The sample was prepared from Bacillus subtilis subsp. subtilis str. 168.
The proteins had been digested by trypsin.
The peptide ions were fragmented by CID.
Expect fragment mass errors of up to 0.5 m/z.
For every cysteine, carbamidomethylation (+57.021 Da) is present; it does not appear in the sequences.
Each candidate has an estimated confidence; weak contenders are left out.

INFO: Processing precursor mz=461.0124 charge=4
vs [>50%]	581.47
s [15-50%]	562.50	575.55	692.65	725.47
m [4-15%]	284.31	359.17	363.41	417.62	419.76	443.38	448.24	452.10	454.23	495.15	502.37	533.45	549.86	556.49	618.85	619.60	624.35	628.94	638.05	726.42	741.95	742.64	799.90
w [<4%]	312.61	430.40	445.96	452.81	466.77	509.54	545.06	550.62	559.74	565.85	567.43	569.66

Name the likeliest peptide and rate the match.
1. VGSDVFERLITGIAHVK	secure

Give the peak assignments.
b4 at 359.17; y7(2+) at 363.41; y8(2+) at 419.76; b8(2+) at 445.96; y4 at 454.23; y13(3+) at 495.15; b9(2+) at 502.37; y15(3+) at 562.50; y5 at 567.43; y16(3+) at 581.47; y11(2+) at 618.85; y6 at 624.35; b12-H2O(2+) at 628.94; b12(2+) at 638.05; y12(2+) at 692.65; y7 at 725.47; y7+i at 726.42; y13(2+) at 741.95

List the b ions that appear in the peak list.
b4, b8, b9 and b12.

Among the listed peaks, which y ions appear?
y4, y5, y6, y7, y8, y11, y12, y13, y15 and y16.

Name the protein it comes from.
Aspartokinase 1 (dapG, Q04795), residues 253 to 269 (not unique: other genes encoding it, 1).